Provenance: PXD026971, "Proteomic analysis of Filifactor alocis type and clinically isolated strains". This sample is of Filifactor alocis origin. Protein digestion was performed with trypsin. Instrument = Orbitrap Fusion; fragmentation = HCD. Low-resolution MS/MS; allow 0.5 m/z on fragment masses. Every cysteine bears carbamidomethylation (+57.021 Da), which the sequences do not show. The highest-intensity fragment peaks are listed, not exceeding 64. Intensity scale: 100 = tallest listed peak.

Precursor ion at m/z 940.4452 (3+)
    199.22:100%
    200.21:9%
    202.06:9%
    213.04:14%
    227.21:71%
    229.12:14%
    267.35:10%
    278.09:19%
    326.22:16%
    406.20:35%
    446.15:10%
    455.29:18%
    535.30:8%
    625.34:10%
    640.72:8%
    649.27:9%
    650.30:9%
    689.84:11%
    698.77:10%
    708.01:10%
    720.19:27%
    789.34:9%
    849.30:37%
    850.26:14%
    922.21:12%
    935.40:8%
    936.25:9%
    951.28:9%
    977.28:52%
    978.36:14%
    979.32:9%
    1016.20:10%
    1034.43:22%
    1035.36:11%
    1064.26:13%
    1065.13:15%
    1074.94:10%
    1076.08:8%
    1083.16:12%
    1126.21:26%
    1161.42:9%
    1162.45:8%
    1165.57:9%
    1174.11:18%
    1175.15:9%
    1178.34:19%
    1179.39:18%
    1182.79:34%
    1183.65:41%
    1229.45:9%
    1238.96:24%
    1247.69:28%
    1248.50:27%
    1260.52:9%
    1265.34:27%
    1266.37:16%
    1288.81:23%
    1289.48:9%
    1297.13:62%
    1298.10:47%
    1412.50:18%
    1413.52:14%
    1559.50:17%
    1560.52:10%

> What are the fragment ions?
y2 +MK 278.09; y4 +GA 406.20; y5 +E 535.30; y6 +N 649.27; y7 +A 720.19; y8 +E 849.30; y10 +GA 977.28; y11 +S 1064.26; y12 +N 1178.34; y13 +S 1265.34; y14 +F 1412.50; y15 +F 1559.50; y18 2+ +DKV 951.28; y21 2+ +SDF 1126.21; y22 2+ +N 1182.79; y23 2+ +E 1247.69; y24 2+ +V 1297.13; b2 +II 227.21; b3 +V 326.22; b4 +E 455.29; b11 1260.52; b16 2+ 922.21; y22-H2O 2+ 1174.11; a2 199.22; b10 or y12-NH3 1161.42; y8 iso1 850.26; y10 iso1 978.36; y13 iso1 1266.37; y14 iso1 1413.52; y15 iso1 1560.52

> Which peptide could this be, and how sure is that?
IIVENSDFDKVFFSNSGAEANEGAMK
ID confidence: 0.99

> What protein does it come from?
Acetylornithine aminotransferase (argD, D6GTY0), residues 94 to 119.

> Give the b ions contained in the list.
b2, b3, b4, b11 and b16.

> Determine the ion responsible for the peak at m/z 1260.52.
m/z 1260.52, ion b11, the first 11 residues (IIVENSDFDKV), charge 1+.

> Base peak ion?
m/z 199.22 is a2: the first 2 residues (II), charge 1+, minus CO.